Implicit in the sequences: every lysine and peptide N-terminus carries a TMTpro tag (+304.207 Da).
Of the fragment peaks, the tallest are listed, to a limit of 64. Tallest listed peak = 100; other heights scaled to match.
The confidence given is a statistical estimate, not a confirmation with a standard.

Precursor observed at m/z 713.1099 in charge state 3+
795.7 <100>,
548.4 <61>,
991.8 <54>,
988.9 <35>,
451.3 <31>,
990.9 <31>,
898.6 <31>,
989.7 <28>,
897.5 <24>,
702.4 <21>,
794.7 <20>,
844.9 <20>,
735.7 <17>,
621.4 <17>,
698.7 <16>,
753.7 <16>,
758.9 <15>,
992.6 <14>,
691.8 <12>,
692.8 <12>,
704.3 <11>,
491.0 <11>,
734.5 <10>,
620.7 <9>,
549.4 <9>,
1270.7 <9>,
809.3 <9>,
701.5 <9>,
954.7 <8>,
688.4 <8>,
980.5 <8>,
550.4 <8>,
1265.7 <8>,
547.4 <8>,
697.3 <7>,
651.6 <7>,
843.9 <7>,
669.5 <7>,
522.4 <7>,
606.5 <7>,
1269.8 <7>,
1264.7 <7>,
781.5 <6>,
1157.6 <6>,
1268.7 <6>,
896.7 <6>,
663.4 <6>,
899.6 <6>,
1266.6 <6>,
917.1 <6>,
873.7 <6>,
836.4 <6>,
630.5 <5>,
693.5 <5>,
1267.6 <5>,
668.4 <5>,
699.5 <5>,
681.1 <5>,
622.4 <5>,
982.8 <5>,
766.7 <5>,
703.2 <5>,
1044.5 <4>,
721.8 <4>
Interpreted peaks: 451.3 y1; 491.0 y3²⁺; 548.4 y2; 549.4 y2 isotope; 606.5 b3; 663.4 b4; 702.4 y6²⁺; 734.5 b5; 766.7 y8²⁺; 795.7 b9²⁺; 873.7 y10²⁺; 897.5 b6; 1044.5 b7; 1157.6 b8
Leading candidate: STIGAYFLKPK
Posterior probability: 99%
Modifications: only the fixed ones | Molecular formula: C83[13C]21H168N16[15N]6O24 | Calculated monoisotopic mass: 2136.3128 Da | Matched intensity: 34% | Backbone bonds with an ion: 9 of 10 | Precursor neutral mass: 2136.308 Da

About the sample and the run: Sample: Homo sapiens. HEK293T cells were subjected to Torin1 treatment or withdrawal of single amino acids, and newly synthesized proteins were labelled with azidohomoalanine, enriched on streptavidin and quantified by TMTpro 16plex. Experimental condition: strain: HEK293T; material: cultured cells; extract: AHA-labelled newly synthesized proteins, streptavidin enrichment. The digest was prepared with trypsin. MS/MS on Orbitrap Fusion Lumos, fragmentation by CID. Fragment tolerance: 0.5 m/z.